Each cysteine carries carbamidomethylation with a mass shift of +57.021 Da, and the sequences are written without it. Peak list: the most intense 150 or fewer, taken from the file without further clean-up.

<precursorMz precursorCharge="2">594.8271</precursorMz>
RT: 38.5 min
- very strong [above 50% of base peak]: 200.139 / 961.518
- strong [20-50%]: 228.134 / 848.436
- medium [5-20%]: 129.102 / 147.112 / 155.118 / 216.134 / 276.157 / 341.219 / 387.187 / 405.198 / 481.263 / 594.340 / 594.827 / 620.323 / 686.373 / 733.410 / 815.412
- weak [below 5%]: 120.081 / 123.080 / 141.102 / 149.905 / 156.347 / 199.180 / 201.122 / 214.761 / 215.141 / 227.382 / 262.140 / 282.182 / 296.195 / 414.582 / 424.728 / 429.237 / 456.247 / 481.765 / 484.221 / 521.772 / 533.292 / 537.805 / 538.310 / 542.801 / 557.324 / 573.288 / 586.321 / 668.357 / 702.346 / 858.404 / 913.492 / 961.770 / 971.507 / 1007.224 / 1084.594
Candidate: NLLDLSKEEK 99%
Modified residues: none
Theoretical neutral mass: 1187.6398 Da
Backbone bonds with an ion: 9 of 9
Organism: Homo sapiens
Residues the ladder does not order: none
Ion assignments: y1-H2O at 129.102, y1 at 147.112, a2 at 200.139, int(LS) at 201.122, int(SK) at 216.134, b2 at 228.134, y2 at 276.157, b3 at 341.219, y3-H2O at 387.187, y3 at 405.198, int(LDLS) at 429.237, b4 at 456.247, y8++ at 481.263, y8++ isotope at 481.765, b9++ at 521.772, y4 at 533.292, y9++ at 537.805, y9++ isotope at 538.310, prec-NH3++ at 586.321, prec++ at 594.827, y5 at 620.323, y6 at 733.410, y7 at 848.436, b8 at 913.492, y8 at 961.518

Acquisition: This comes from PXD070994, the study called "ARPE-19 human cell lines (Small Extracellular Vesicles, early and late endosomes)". Taxon: Homo sapiens. Experimental condition: strain: ARPE-19; material: late endosomes; genotype: wild type. The proteins had been digested by trypsin. Acquired on Q Exactive HF.